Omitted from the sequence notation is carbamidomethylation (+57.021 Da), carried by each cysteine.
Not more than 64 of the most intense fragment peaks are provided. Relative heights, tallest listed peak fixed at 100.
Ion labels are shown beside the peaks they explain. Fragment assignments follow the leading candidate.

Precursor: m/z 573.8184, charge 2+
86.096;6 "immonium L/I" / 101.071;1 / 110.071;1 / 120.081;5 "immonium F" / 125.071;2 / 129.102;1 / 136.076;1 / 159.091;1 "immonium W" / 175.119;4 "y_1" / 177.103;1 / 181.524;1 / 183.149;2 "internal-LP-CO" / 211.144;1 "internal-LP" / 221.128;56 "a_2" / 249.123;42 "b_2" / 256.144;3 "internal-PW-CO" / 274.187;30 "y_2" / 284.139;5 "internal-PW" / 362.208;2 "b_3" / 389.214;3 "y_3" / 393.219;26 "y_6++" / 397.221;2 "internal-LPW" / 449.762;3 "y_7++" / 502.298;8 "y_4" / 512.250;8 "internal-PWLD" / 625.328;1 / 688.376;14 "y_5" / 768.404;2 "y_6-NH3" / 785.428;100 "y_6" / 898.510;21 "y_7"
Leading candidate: TFLPWLDVR
Match probability: 0.99
PTMs: none | Monoisotopic mass: 1145.6233 Da | Precursor mass error: -0.9 ppm | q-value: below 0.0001 | Neutral mass: 1145.622 Da

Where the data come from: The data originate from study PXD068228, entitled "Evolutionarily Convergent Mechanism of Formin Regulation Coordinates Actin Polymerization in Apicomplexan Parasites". The sample was prepared from Toxoplasma gondii ME49. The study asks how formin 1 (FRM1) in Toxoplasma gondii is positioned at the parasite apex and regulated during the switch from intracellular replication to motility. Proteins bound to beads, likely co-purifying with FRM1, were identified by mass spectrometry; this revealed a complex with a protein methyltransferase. Recorded for this sample: strain: ME49; extract: in-gel tryptic digest. Enzyme used for proteolysis: trypsin. Acquisition was done on Orbitrap Eclipse.